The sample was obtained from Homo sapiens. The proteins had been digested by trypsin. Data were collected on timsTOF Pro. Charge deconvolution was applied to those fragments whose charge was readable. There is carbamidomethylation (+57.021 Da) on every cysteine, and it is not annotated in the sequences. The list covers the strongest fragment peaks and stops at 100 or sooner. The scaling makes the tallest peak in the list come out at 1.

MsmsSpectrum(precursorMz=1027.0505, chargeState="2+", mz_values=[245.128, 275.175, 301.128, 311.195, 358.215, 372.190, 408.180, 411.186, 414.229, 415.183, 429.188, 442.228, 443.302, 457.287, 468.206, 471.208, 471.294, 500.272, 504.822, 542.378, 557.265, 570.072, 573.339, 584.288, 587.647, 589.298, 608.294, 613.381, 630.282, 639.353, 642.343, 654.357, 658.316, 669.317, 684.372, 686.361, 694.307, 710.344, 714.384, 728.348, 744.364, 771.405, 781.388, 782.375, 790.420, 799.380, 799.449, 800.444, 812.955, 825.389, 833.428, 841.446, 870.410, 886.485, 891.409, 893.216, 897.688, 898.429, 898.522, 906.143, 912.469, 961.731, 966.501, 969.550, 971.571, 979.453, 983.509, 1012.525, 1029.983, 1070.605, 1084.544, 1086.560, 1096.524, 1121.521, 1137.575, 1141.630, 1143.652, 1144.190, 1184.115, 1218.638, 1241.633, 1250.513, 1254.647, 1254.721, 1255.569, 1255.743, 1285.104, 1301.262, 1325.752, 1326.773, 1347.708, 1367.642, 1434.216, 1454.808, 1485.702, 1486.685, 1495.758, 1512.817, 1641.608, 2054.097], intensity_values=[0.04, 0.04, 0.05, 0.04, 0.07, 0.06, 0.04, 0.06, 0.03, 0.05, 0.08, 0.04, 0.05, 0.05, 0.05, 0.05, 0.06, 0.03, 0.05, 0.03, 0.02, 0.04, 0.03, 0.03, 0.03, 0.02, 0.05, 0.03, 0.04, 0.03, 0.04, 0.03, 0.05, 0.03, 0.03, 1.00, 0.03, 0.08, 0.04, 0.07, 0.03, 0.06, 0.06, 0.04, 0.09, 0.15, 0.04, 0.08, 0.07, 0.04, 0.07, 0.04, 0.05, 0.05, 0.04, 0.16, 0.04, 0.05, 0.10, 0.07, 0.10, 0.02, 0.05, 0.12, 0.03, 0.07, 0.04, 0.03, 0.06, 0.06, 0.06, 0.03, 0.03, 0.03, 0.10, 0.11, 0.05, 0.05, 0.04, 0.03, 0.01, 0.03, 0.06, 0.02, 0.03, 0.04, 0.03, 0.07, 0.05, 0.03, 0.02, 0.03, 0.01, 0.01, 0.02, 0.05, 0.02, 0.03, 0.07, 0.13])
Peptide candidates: {"EIADLGEALATAVIPQWQK": "99%"}
Modifications: none
Elemental formula: C93H149N23O29
Monoisotopic mass: 2052.0892 Da
Share of listed intensity explained: 42%
Bonds covered: 12 of 18
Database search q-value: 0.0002
Taxon: Homo sapiens
Order not fixed by the main ion series: E1-D4, L5-G6, Q16-W17, Q18-K19
Annotated peaks: 275.175 y2, 411.186 b4-H2O, 415.183 int. DLGE, 589.298 y4, 686.361 y5, 710.344 b7-H2O, 728.348 b7, 781.388 b8-H2O, 799.380 b8, 799.449 y6, 812.955 y15^2+, 898.522 y7, 912.469 b9, 969.550 y8, 983.509 b10, 1070.605 y9, 1084.544 b11, 1137.575 b12-H2O, 1141.630 y10, 1254.647 b13, 1254.721 y11, 1325.752 y12, 1454.808 y13